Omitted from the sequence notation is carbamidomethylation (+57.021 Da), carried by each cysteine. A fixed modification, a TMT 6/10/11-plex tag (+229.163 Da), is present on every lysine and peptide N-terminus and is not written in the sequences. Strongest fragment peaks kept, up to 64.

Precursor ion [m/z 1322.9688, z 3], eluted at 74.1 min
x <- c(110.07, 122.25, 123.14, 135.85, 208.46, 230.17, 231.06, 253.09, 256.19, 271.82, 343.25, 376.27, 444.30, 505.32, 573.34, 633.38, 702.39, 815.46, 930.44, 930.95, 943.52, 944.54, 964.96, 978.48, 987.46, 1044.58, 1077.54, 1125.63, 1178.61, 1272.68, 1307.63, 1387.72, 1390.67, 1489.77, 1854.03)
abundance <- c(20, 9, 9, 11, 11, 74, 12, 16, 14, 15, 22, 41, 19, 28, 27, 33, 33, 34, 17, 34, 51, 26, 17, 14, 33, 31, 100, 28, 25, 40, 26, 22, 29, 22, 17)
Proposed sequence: LTEELQTVEN(+0.98)GYHDNPTLEVM(+15.99)ETPSEMQEK, probability 80%; else LTEELQTVEN(+0.98)GYHDNP(+15.99)TLEVMETPSEMQEK, probability 10%
The peaks do not settle the modification site.
Protein: Podocalyxin (Podxl, Q9R0M4); Protein's organism: Mus musculus
Ion assignments (first sequence): 376.27 y1; 505.32 y2; 633.38 y3; 1077.54 y7; 1178.61 y8; 1307.63 y9; 343.25 b1; 444.30 b2; 573.34 b3; 702.39 b4; 815.46 b5; 943.52 b6; 1044.58 b7; 1272.68 b9; 1387.72 b10; 930.44 b14++; 987.46 b15++; 1390.67 y10-CH4SO; 1125.63 b8-H2O; 253.09 internal-HD; 110.07 imm H; 230.17 cleaved tag

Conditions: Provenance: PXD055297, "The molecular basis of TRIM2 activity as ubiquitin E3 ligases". Species in the dataset: Homo sapiens and Mus musculus. The digest was prepared with trypsin. The spectra were recorded with HCD fragmentation.